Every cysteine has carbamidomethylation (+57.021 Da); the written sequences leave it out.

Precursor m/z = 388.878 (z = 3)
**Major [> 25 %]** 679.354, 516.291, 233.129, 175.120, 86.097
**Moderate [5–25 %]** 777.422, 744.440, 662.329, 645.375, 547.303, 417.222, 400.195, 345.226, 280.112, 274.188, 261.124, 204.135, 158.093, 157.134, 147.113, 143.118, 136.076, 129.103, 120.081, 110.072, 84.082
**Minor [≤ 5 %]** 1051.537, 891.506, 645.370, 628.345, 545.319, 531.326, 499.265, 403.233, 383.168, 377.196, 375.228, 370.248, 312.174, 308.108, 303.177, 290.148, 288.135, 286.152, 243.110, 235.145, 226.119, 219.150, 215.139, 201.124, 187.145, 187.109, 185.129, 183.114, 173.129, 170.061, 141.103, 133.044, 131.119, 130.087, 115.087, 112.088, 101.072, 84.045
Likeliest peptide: ICFVNKLDR (firm)
Modifications: only the fixed ones
Chemical formula: C51H85N15O14S
Order not fixed by the main ion series: none
Ions assigned:
imm(K-NH3)	84.082
imm(L/I)	86.097
imm(R-NH3)	112.088
imm(F)	120.081
imm(C(cam))	133.044
y1-NH3+	158.093
y1+	175.120
y2+	290.148
y3+	403.233
y4+	531.326
y5-NH3+	628.345
y5+	645.370
y6+	744.440
y7+	891.506
y8+	1051.537

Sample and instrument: Origin (species): Streptomyces rimosus subsp. rimosus. Sample details: material: cells. For digestion, trypsin was used. Instrument | Q Exactive HF. Multiply charged fragments may be listed at their singly charged m/z, since the data were charge-deconvoluted.